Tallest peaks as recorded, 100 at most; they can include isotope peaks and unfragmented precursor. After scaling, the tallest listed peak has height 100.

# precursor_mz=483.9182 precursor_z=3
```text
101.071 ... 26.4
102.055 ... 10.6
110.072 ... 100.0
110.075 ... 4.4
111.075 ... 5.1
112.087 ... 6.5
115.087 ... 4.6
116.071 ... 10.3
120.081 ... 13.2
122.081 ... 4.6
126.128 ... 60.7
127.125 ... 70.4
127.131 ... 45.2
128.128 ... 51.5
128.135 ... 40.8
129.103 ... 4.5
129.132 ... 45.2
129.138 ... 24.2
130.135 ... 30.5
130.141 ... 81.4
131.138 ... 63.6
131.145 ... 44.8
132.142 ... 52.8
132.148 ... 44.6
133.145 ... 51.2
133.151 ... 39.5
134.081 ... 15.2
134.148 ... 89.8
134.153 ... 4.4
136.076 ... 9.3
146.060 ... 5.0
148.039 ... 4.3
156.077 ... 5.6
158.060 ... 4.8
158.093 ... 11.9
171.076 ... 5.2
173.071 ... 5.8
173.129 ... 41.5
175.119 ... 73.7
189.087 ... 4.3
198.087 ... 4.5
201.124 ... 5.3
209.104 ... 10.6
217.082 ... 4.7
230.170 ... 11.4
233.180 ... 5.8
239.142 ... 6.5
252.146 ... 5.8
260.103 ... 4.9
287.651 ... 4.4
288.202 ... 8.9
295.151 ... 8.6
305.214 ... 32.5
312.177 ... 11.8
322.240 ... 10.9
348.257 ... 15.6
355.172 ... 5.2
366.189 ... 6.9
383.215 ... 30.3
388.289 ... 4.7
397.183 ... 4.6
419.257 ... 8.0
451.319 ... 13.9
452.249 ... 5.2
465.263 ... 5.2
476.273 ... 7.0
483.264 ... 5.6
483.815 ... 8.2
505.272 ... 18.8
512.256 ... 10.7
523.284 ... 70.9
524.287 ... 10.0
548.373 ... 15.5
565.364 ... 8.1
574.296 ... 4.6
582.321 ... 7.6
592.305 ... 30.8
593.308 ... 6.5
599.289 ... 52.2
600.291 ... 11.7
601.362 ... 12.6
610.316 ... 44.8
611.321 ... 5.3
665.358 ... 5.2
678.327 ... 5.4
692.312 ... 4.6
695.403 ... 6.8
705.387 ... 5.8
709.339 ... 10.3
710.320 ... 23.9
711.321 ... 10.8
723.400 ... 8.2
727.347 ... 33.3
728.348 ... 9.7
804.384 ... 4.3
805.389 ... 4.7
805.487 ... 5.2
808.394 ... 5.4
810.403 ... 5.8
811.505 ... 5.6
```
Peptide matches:
* (tmtpro)-W(diox)SLQSEAHR, probability 0.90
Molecular formula: C56[13C]7H97N17[15N]2O20
Calculated mass: 1448.7333 Da
Explained intensity: 82%
Backbone bonds with an ion: 8 of 8
Protein match: Fascin (FSCN1, Q16658)
Position in protein: 101-109
Species: Homo sapiens
Peaks accounted for: 101.071 (immonium Q) | 102.055 (immonium E) | 110.072 (immonium H) | 111.075 (immonium H isotope) | 112.087 (immonium R-NH3) | 126.128 (reporter) | 127.125 (reporter) | 127.131 (reporter) | 128.128 (reporter) | 128.135 (reporter) | 129.132 (reporter) | 129.138 (reporter) | 130.135 (reporter) | 130.141 (reporter) | 131.138 (reporter) | 131.145 (reporter) | 132.142 (reporter) | 132.148 (reporter) | 133.145 (reporter) | 133.151 (reporter) | 134.148 (reporter) | 134.153 (reporter) | 158.093 (y1-NH3) | 173.129 (internal-SL-CO) | 175.119 (y1) | 189.087 (internal-SE-CO) | 201.124 (internal-SL) | 209.104 (internal-AH) | 217.082 (internal-SE) | 295.151 (y2-NH3) | 305.214 (tag ion) | 312.177 (y2) | 355.172 (y6-H2O^2) | 366.189 (y3-NH3) | 383.215 (y3) | 512.256 (y4) | 523.284 (b1) | 524.287 (b1 isotope) | 582.321 (a2) | 592.305 (b2-H2O) | 593.308 (b2-H2O isotope) | 599.289 (y5) | 600.291 (y5 isotope) | 610.316 (b2) | 611.321 (b2 isotope) | 695.403 (a3) | 705.387 (b3-H2O) | 709.339 (y6-H2O) | 710.320 (y6-NH3) | 711.321 (y6-NH3 isotope) | 723.400 (b3) | 727.347 (y6) | 728.348 (y6 isotope)

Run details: The origin of the sample is Homo sapiens. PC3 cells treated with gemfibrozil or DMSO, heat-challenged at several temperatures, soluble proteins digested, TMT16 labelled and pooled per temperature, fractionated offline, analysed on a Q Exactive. Recorded for this sample: strain: PC3; fraction: 12. The enzyme used for digestion was trypsin. MS/MS on Q Exactive, fragmentation by HCD.